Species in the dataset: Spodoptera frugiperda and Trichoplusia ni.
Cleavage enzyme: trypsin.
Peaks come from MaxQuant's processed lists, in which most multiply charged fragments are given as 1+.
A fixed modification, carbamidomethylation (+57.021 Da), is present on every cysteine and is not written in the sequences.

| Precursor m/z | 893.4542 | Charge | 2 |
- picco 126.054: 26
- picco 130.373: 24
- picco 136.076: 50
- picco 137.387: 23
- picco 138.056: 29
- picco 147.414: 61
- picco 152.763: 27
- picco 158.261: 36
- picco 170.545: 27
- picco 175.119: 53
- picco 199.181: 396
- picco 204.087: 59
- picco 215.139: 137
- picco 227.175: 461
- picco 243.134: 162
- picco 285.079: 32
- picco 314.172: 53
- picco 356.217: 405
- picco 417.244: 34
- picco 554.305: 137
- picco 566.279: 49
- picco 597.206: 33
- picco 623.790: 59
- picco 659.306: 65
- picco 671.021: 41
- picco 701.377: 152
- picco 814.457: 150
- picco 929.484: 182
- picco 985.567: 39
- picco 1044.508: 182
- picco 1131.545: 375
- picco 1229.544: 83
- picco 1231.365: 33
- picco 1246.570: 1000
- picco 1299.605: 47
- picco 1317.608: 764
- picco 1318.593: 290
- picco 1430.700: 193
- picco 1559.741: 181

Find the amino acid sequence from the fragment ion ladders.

Precursor m/z 893.4542 at 2+ works out to 1784.894 Da neutral mass.

y ladder, read from the C-terminal end, beginning with water plus a proton (19.018):
y1 175.119: +156.101 = R
y3 417.244: +242.125 = a gap that could be E + L/I, or K + N
y4 554.305: +137.061 = H
y5 701.377: +147.072 = F
y6 814.457: +113.080 = L/I
y7 929.484: +115.027 = D
y8 1044.508: +115.024 = D
y9 1131.545: +87.037 = S
y10 1246.570: +115.025 = tentatively D
y11 1317.608: +71.038 = A
y12 1430.700: +113.092 = L/I
y13 1559.741: +129.041 = E
From the last y ion to the intact peptide (MH+): 226.16 = tentatively L/I + L/I

From the N-terminus, the b series, with one proton (1.007) as its origin:
b2 227.175: +226.168 = tentatively L/I + L/I
b3 356.217: +129.042 = E

Reading, N- to C-terminus: <226.168>ELA<115.025>SDDLFH<242.125>R (unresolved stretches are given as masses). L is written for L/I.

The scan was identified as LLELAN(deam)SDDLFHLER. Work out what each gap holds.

LL weighs 226.168, for the gap of 226.168.
N(deam) weighs 115.027, for the gap of 115.025.
LE weighs 242.127, for the gap of 242.125.
Total: 1784.894 Da calculated, 1784.894 Da from the precursor.

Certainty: 99%
Matched peaks:
- 175.119: y1+
- 417.244: y3+
- 554.305: y4+
- 701.377: y5+
- 814.457: y6+
- 929.484: y7+
- 1044.508: y8+
- 1131.545: y9+
- 566.279: y9++
- 1246.570: y10+
- 623.790: y10++
- 1317.608: y11+
- 659.306: y11++
- 1430.700: y12+
- 1559.741: y13+
- 227.175: b2+
- 356.217: b3+
- 1229.544: y10-NH3+
- 1299.605: y11-H2O+
- 199.181: a2+
- 215.139: internal LE-CO
- 243.134: internal LE
- 314.172: internal ELA